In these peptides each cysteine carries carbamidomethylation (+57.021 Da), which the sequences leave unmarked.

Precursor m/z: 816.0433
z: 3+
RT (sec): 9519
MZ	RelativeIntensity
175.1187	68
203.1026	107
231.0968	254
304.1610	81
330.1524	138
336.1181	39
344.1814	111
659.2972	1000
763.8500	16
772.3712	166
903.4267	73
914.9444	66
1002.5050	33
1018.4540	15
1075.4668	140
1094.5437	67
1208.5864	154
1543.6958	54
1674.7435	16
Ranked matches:
  TEILNASHDLNYGDMIPEEER (99%)
PTMs: none | Molecular formula: C103H160N28O39S | Error: -1.5 ppm | Explained intensity: 89% | Bond coverage: 11 of 20 | Taxon: Pseudomonas putida
Interpreted peaks: 175.12 [y1], 203.10 [a2], 231.10 [b2], 304.16 [y2], 330.15 [y5++], 336.12 [int YGD], 344.18 [b3], 659.30 [y5], 903.43 [y7], 1018.45 [y8], 1075.47 [y9], 1094.54 [b10], 1208.59 [b11], 1543.70 [b14], 1674.74 [b15]

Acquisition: Biological source: Pseudomonas putida KT2440. Sample details: strain: PaW85 (KT2440 isogenic); material: whole cells; genotype: wild type; medium: M9 glucose + casamino acids; time: mid-log phase. Protein cleavage by trypsin. The instrument was LTQ Orbitrap XL.